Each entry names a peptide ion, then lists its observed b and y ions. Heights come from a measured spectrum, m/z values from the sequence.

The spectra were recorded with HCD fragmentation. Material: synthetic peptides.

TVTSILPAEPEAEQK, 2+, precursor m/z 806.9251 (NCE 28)
147.113:2 y1; 201.123:14 b2; 275.171:1 y2
302.171:11 b3; 389.203:6 b4; 404.214:1 y3
475.251:3 y4; 499.743:7 y9++; 502.287:9 b5
556.285:5 y10++; 615.371:5 b6; 701.346:17 y6
830.389:2 y7; 901.426:4 y8; 998.479:100 y9
1111.563:34 y10; 1224.647:3 y11; 1311.679:4 y12
1412.727:5 y13

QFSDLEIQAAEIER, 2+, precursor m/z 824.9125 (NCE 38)
175.119:85 y1; 276.134:18 b2; 304.162:19 y2
363.166:10 b3; 417.246:41 y3; 478.193:7 b4
546.288:22 y4; 591.277:2 b5; 617.325:36 y5
688.362:64 y6; 816.421:85 y7; 929.505:100 y8
1058.548:75 y9; 1171.632:43 y10; 1286.659:23 y11
1373.691:58 y12; 1520.759:6 y13

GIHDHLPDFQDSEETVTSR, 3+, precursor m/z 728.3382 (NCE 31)
171.113:3 b2; 175.119:13 y1; 262.151:11 y2
280.632:1 b5++; 308.172:11 b3; 337.174:7 b6++
363.199:37 y3; 385.701:6 b7++; 423.199:14 b4
443.214:43 b8++; 462.267:27 y4; 516.749:21 b9++
560.258:40 b5; 563.315:62 y5; 576.262:2 y10++
580.778:21 b10++; 638.291:27 b11++; 649.797:1 y11++
673.342:100 b6; 681.807:6 b12++; 692.357:73 y6
746.329:4 b13++; 755.836:11 y13++; 770.394:3 b7
810.850:3 b14++; 812.378:3 y14++; 821.400:42 y7
885.421:31 b8; 908.432:71 y8; 938.421:2 y16++
1006.951:3 y17++; 1023.459:95 y9; 1032.490:23 b9
1151.517:17 y10; 1160.548:5 b10; 1275.575:5 b11
1298.586:8 y11; 1362.607:1 b12; 1413.613:4 y12
1510.666:5 y13

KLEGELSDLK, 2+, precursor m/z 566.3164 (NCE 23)
147.113:10 y1; 242.186:14 b2; 260.197:95 y2
371.229:7 b3; 375.224:1 y3; 462.256:2 y4
502.269:1 y9++; 575.340:6 y5; 670.377:2 b6
704.383:1 y6; 761.404:11 y7; 872.436:100 b8
890.447:32 y8; 985.520:15 b9; 1003.531:38 y9

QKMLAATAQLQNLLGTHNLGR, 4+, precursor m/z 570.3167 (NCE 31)
175.119:47 y1; 232.140:13 y2; 233.130:3 y6+++
251.146:15 b4++; 298.667:9 y5++; 345.224:10 y3
349.191:9 y6++; 372.707:6 b7++; 377.701:29 y7++
388.201:7 b3; 408.226:16 b8++; 408.227:16 y11+++
434.243:30 y8++; 445.921:6 y12+++; 459.267:22 y4
472.255:9 b9++; 490.785:15 y9++; 547.807:49 y10++
569.648:15 y16+++; 572.323:12 b5; 596.326:37 y5
611.836:53 y11++; 643.360:18 b6; 645.347:19 b18+++
668.378:72 y12++; 697.374:27 y6; 706.390:23 b13++
717.400:21 y20+++; 732.408:43 y13++; 744.407:15 b7
754.395:100 y7; 767.926:15 y14++; 815.444:15 b8
867.480:50 y8; 980.564:15 y9; 1094.607:13 y10
1222.665:5 y11

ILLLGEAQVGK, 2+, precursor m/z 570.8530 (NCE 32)
147.113:2 y1; 204.134:8 y2; 227.175:100 b2
303.203:10 y3; 340.259:35 b3; 401.227:2 y8++
431.261:4 y4; 453.344:2 b4; 457.769:2 y9++
502.298:11 y5; 510.365:1 b5; 514.311:1 y10++
631.341:6 y6; 688.362:74 y7; 801.446:50 y8
838.503:1 b8; 914.531:54 y9; 1027.615:7 y10